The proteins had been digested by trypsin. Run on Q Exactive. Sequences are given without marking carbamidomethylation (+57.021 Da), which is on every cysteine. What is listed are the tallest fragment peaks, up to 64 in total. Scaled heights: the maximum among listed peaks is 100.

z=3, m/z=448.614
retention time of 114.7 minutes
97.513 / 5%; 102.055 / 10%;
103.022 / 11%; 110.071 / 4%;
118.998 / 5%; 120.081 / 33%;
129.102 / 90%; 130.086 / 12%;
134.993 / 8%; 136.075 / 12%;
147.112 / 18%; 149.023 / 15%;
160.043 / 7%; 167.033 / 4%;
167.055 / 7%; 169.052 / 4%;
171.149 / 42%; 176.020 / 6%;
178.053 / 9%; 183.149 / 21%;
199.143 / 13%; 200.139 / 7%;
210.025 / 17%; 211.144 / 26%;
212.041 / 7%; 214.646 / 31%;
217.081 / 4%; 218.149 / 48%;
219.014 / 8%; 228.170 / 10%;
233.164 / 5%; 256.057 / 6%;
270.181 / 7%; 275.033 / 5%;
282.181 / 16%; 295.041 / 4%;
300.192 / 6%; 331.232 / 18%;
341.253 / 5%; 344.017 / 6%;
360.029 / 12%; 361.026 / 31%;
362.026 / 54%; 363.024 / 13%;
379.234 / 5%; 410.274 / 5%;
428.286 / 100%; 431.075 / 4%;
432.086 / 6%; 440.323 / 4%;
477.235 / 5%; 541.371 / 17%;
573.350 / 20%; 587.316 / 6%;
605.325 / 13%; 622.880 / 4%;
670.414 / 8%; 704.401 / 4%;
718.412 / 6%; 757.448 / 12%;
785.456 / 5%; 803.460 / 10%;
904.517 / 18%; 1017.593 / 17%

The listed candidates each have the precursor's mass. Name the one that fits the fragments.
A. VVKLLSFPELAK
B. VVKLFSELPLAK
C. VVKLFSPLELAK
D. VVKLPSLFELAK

Result: B, VVKLFSELPLAK.

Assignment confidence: very strong, 99%
Ion assignments: 147.112 y1; 218.149 y2; 331.232 y3; 428.286 y4; 214.646 y4 2+; 541.371 y5; 670.414 y6; 757.448 y7; 904.517 y8; 1017.593 y9; 573.350 y10 2+; 622.880 y11 2+; 199.143 b2; 440.323 b4; 803.460 b7; 129.102 y1-H2O; 130.086 y1-NH3; 200.139 y2-H2O; 410.274 y4-H2O; 785.456 b7-H2O; 171.149 a2; 183.149 int LP-CO; 211.144 int LP; 217.081 int SE; 228.170 int VK; 282.181 int PLA; 341.253 int VKL; 477.235 int LFSE; 102.055 immonium E; 120.081 immonium F